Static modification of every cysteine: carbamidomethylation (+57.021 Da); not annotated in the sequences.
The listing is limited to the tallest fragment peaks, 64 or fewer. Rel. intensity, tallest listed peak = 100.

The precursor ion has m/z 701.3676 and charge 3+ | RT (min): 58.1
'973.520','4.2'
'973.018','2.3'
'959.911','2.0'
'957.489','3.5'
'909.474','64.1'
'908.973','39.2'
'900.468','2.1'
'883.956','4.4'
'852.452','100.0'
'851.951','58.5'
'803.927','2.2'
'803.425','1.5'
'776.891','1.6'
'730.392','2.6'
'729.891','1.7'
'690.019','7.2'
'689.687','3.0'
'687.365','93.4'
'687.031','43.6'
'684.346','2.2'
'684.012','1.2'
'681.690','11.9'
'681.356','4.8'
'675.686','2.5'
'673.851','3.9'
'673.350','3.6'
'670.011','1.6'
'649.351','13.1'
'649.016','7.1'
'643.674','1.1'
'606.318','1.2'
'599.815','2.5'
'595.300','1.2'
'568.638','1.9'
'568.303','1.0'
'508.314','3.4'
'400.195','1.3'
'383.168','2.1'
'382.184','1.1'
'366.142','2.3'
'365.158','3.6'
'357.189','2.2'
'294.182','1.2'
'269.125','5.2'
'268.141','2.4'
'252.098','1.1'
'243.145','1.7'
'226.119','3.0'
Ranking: {"(+43.01)-NKNPFLFGSNRFETLFK": 0.85}
Modified residues: carbamylation on the N-terminus; Matched intensity: 62%; Cleavages seen: 9 of 16
Ions assigned:
* 294.182 = y(2) +FK
* 508.314 = y(4) +TL
* 599.815 = y(10)++
* 673.350 = y(11)++ +F
* 729.891 = y(12)++ +L
* 803.425 = y(13)++ +F
* 851.951 = y(14)++ +P
* 568.303 = y(14)+++
* 908.973 = y(15)++ +N
* 606.318 = y(15)+++
* 973.018 = y(16)++ +K
* 649.016 = y(16)+++
* 400.195 = b(3) +(+43.01)-NKN
* 900.468 = y(15)-NH3++
* 268.141 = b(2)-H2O
* 269.125 = b(2)-NH3
* 382.184 = b(3)-H2O
* 383.168 = b(3)-NH3
* 568.638 = y(14)+++ M+1
* 649.351 = y(16)+++ M+1
* 673.851 = y(11)++ M+1
* 730.392 = y(12)++ M+1
* 803.927 = y(13)++ M+1
* 852.452 = y(14)++ M+1
* 909.474 = y(15)++ M+1
* 973.520 = y(16)++ M+1

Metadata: The protein sample was treated with trypsin for digestion. MS2 spectra: CID, acquired on LTQ Orbitrap.